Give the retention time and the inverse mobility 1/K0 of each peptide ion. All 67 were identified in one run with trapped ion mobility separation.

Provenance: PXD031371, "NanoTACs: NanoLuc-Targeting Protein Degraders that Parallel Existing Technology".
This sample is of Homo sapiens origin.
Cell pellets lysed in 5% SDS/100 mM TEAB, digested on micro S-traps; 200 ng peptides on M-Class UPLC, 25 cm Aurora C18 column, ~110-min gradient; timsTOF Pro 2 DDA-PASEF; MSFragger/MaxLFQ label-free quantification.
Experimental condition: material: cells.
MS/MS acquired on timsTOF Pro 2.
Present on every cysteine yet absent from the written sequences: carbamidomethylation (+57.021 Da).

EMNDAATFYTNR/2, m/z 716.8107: 58.7 min, 1/K0 0.964
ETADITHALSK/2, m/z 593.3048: 45.3 min, 1/K0 0.896
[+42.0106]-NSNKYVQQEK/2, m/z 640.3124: 33.8 min, 1/K0 0.902
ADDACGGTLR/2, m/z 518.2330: 33.4 min, 1/K0 0.809
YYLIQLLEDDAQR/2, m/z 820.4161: 104.7 min, 1/K0 1.051
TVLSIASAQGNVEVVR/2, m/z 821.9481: 78.7 min, 1/K0 1.025
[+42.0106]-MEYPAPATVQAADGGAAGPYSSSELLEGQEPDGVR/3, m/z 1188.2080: 101.7 min, 1/K0 1.141
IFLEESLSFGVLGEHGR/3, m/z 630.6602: 98.6 min, 1/K0 0.895
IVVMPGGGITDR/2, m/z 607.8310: 66.1 min, 1/K0 0.896
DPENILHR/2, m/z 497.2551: 43.6 min, 1/K0 0.800
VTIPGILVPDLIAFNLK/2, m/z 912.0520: 115.6 min, 1/K0 1.137
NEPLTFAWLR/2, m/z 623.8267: 96.9 min, 1/K0 0.909
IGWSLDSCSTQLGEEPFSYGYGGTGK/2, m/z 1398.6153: 100.1 min, 1/K0 1.313
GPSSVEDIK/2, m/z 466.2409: 39.0 min, 1/K0 0.787
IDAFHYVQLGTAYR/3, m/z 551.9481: 85.0 min, 1/K0 0.809
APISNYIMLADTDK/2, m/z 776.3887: 86.6 min, 1/K0 1.022
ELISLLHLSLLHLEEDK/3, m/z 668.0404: 105.4 min, 1/K0 0.917
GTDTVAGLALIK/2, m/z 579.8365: 78.9 min, 1/K0 0.926
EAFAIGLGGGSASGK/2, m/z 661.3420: 68.1 min, 1/K0 0.931
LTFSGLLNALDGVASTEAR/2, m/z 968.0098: 112.2 min, 1/K0 1.114
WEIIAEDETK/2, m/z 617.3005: 69.1 min, 1/K0 0.896
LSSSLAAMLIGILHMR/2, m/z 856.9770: 114.5 min, 1/K0 1.182
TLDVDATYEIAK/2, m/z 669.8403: 71.4 min, 1/K0 0.961
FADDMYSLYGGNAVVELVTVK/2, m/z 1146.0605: 108.6 min, 1/K0 1.238
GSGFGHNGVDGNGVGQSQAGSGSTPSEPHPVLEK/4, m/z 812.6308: 56.4 min, 1/K0 0.957
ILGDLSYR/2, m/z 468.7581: 62.0 min, 1/K0 0.809
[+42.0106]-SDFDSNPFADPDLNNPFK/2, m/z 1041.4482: 107.9 min, 1/K0 1.168
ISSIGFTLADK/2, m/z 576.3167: 75.3 min, 1/K0 0.865
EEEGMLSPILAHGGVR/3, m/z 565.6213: 77.2 min, 1/K0 0.877
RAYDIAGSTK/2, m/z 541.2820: 14.2 min, 1/K0 0.878
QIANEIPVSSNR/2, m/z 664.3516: 51.8 min, 1/K0 0.917
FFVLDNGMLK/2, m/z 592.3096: 93.1 min, 1/K0 0.896
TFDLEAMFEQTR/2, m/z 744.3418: 101.2 min, 1/K0 0.984
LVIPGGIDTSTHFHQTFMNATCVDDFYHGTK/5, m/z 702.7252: 94.3 min, 1/K0 0.939
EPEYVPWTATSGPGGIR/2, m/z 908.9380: 84.8 min, 1/K0 1.075
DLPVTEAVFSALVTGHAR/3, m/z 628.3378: 106.0 min, 1/K0 0.913
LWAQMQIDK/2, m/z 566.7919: 69.2 min, 1/K0 0.868
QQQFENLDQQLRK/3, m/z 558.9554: 55.0 min, 1/K0 0.816
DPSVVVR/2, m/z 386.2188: 39.0 min, 1/K0 0.734
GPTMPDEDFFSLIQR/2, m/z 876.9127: 104.5 min, 1/K0 1.053
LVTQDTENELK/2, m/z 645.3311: 47.1 min, 1/K0 0.944
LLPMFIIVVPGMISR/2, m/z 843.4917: 115.7 min, 1/K0 1.054
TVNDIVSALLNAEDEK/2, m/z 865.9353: 106.9 min, 1/K0 1.057
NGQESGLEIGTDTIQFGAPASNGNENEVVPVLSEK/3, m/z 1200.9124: 101.0 min, 1/K0 1.114
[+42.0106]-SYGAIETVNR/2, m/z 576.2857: 54.1 min, 1/K0 0.875
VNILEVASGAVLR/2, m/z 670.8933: 99.6 min, 1/K0 0.945
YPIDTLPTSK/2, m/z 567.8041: 60.1 min, 1/K0 0.874
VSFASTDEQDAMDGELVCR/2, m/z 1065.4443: 82.6 min, 1/K0 1.163
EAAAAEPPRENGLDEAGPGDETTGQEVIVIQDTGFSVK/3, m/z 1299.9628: 92.3 min, 1/K0 1.133
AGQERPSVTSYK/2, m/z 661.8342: 34.0 min, 1/K0 0.920
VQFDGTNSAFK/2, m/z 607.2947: 56.4 min, 1/K0 0.893
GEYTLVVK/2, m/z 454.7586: 52.2 min, 1/K0 0.789
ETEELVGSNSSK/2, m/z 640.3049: 35.4 min, 1/K0 0.892
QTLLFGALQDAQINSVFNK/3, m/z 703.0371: 107.0 min, 1/K0 0.936
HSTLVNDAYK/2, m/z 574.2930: 35.4 min, 1/K0 0.874
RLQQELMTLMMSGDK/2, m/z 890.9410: 91.7 min, 1/K0 1.095
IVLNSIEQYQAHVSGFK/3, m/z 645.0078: 82.8 min, 1/K0 0.887
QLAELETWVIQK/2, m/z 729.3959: 92.5 min, 1/K0 0.996
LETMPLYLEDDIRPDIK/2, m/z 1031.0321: 94.6 min, 1/K0 1.184
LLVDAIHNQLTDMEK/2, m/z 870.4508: 89.3 min, 1/K0 1.078
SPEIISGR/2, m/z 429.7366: 39.2 min, 1/K0 0.751
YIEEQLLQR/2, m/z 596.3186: 66.4 min, 1/K0 0.905
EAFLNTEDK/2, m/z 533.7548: 46.5 min, 1/K0 0.861
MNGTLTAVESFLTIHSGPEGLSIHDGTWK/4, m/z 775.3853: 105.1 min, 1/K0 0.955
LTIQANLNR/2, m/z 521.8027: 53.9 min, 1/K0 0.839
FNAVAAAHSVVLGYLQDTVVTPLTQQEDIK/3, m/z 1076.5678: 110.6 min, 1/K0 1.135
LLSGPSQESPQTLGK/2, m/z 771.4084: 55.7 min, 1/K0 0.994